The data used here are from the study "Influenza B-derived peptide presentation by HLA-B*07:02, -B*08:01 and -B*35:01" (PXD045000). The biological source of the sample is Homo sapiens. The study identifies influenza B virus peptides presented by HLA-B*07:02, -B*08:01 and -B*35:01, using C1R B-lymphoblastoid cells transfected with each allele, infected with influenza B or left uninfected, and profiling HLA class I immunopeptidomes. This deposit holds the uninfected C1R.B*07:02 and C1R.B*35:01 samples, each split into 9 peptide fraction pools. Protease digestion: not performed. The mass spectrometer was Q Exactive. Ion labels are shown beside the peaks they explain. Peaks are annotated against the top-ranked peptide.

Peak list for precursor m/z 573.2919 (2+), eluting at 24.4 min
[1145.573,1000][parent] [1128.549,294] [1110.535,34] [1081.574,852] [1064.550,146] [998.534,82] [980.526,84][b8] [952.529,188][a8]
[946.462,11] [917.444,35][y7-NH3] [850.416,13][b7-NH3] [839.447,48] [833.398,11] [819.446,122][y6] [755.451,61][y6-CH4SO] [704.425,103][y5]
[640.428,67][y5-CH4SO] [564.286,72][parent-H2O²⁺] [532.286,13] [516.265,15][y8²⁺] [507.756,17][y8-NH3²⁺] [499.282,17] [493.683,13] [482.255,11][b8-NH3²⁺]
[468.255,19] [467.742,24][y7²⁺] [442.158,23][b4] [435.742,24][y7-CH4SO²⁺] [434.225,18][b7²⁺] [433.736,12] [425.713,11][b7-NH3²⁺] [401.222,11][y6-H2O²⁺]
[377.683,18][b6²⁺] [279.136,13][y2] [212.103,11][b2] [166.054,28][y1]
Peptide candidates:
#1 NPDDRRIIM(+15.99) [very high, 99%]
Molecular formula: C46H80N16O16S
Matched intensity: 56%
Backbone bonds with an ion: 7 of 8
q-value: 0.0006
Protein match: Thymidylate synthase (TYMS, P04818)
Species: Homo sapiens
Neutral mass: 1144.569 Da